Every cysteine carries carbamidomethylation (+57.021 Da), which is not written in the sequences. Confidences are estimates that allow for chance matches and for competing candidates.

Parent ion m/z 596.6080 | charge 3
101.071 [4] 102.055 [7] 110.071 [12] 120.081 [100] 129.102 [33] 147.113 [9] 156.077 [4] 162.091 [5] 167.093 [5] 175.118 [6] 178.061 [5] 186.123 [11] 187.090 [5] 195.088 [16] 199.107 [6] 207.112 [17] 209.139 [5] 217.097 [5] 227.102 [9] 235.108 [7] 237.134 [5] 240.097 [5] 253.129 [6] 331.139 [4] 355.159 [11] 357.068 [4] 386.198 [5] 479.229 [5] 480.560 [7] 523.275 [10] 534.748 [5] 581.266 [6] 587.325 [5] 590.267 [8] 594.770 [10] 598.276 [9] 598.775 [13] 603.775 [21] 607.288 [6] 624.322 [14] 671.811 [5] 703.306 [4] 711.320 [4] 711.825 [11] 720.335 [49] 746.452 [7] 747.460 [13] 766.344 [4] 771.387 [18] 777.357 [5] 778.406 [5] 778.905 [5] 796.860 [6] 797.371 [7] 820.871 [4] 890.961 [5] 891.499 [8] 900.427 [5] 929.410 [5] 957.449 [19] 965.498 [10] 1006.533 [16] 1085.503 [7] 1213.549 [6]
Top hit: FSNPEQQGEFTNRPH
ID confidence: very strong, 99%
Could also be: none close
Mods: none
Calculated monoisotopic mass: 1786.8023 Da
Share of listed intensity explained: 60%
Bonds covered: 13 of 14
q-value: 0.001
Protein: glutathione transferase (AXG93_2752s2040, A0A176VTQ0)
Peptide ends: one end was not made by the enzyme
Peak labels:
101.071 [4] [imm(Q)] 102.055 [7] [imm(E)] 110.071 [12] [imm(H)] 120.081 [100] [imm(F)] 129.102 [33] [?] 147.113 [9] [?] 156.077 [4] [y1+] 162.091 [5] [?] 167.093 [5] [?] 175.118 [6] [?] 178.061 [5] [?] 186.123 [11] [?] 187.090 [5] [?] 195.088 [16] [?] 199.107 [6] [int PE-CO] 207.112 [17] [a2+] 209.139 [5] [?] 217.097 [5] [b2-H2O+] 227.102 [9] [int PE] 235.108 [7] [b2+] 237.134 [5] [?] 240.097 [5] [?] 253.129 [6] [y2+] 331.139 [4] [b3-H2O+] 355.159 [11] [int PEQ] 357.068 [4] [?] 386.198 [5] [y6++] 479.229 [5] [y8++] 480.560 [7] [y12+++] 523.275 [10] [y4+] 534.748 [5] [y9-NH3++] 581.266 [6] [?] 587.325 [5] [?] 590.267 [8] [?] 594.770 [10] [?] 598.276 [9] [y10-H2O++] 598.775 [13] [y10-NH3++] 603.775 [21] [?] 607.288 [6] [y10++] 624.322 [14] [y5+] 671.811 [5] [y11++] 703.306 [4] [b6+] 711.320 [4] [y12-H2O++] 711.825 [11] [y12-NH3++] 720.335 [49] [y12++] 746.452 [7] [?] 747.460 [13] [?] 766.344 [4] [?] 771.387 [18] [y6+] 777.357 [5] [y13++] 778.406 [5] [?] 778.905 [5] [?] 796.860 [6] [?] 797.371 [7] [?] 820.871 [4] [y14++] 890.961 [5] [?] 891.499 [8] [?] 900.427 [5] [y7+] 929.410 [5] [?] 957.449 [19] [y8+] 965.498 [10] [?] 1006.533 [16] [?] 1085.503 [7] [y9+] 1213.549 [6] [?]

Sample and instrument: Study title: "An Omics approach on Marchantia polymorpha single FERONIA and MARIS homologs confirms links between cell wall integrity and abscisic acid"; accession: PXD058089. The sample is from Marchantia polymorpha. Conditions of this sample: run type: fraction series; material: thallus with rhizoids; pooled conditions: Tak-1, Tak-2, Mpfer-1, Mpmri-1; extract: strong cation exchange fractionation; fraction: SCX fraction 8. The enzyme used for digestion was trypsin. The mass spectrometer used was Q Exactive Plus, with HCD as the fragmentation method.